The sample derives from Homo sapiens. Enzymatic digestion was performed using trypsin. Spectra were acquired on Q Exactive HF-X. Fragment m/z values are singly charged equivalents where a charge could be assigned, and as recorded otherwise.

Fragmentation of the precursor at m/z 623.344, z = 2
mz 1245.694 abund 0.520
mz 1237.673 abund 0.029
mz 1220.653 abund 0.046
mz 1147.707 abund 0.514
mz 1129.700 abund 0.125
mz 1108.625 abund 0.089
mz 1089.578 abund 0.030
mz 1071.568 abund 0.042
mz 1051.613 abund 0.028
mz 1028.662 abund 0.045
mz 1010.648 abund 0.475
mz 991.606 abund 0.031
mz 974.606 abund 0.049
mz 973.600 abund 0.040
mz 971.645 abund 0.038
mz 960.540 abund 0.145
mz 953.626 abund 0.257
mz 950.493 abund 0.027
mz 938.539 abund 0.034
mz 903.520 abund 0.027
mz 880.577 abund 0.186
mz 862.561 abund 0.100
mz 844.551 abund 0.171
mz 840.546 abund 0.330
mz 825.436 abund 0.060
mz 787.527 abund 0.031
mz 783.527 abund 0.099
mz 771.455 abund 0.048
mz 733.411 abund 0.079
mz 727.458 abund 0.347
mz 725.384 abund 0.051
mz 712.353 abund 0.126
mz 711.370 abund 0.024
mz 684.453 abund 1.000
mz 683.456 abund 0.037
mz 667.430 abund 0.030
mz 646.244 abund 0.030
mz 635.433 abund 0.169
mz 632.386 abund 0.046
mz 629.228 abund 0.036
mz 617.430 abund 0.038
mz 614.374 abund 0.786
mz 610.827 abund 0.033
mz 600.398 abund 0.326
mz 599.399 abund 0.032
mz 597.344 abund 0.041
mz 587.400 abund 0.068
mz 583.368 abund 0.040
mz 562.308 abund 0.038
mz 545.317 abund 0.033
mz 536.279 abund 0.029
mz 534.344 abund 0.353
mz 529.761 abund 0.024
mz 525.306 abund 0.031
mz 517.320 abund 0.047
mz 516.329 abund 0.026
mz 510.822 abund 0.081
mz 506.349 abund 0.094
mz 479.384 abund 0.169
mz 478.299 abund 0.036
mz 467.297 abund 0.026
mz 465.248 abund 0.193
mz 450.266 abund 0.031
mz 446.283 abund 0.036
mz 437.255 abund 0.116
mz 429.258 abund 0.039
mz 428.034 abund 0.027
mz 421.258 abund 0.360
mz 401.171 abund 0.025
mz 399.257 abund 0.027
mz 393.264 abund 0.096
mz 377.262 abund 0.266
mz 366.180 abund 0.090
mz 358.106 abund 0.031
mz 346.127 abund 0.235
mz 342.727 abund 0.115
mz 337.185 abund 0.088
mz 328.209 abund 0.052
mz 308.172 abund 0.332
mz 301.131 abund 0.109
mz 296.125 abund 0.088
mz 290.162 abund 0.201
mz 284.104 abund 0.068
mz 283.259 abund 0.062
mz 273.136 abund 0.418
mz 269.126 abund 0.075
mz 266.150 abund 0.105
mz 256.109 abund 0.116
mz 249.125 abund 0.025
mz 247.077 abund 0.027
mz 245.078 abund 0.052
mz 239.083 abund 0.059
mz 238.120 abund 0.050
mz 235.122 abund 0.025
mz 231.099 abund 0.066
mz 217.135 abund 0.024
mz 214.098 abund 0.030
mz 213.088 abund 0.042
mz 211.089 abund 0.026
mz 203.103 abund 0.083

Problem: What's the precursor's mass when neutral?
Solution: A neutral mass of 1244.673 Da follows from (m/z − 1.00728) × 2.

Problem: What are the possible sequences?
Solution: HGLLLPAS[+79.9663]PVR[+6.0201]
Confidence: 0.99

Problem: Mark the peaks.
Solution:
377.262: y3+
712.353: y6+
825.436: y7+
1051.613: y9+
1108.625: y10+
308.172: b3+
421.258: b4+
534.344: b5+
446.283: y4-H3PO4+
517.320: y5-H3PO4+
614.374: y6-H3PO4+
727.458: y7-H3PO4+
840.546: y8-H3PO4+
953.626: y9-H3PO4+
1010.648: y10-H3PO4+
290.162: b3-H2O+
516.329: b5-H2O+
771.455: b8-H3PO4+
393.264: a4+
506.349: a5+
1245.694: p+

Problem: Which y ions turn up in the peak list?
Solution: y3, y6, y7, y9 and y10.

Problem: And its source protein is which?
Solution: PPP2R1A-PPP2R2A-interacting phosphatase regulator 1 (PABIR1, Q96E09), residues 69 to 79.

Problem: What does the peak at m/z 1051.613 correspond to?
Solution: The m/z 1051.613 peak is y9+, meaning the last 9 residues (LLLPASPVR), charge 1+.

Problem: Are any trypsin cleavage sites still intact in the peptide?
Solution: No, none.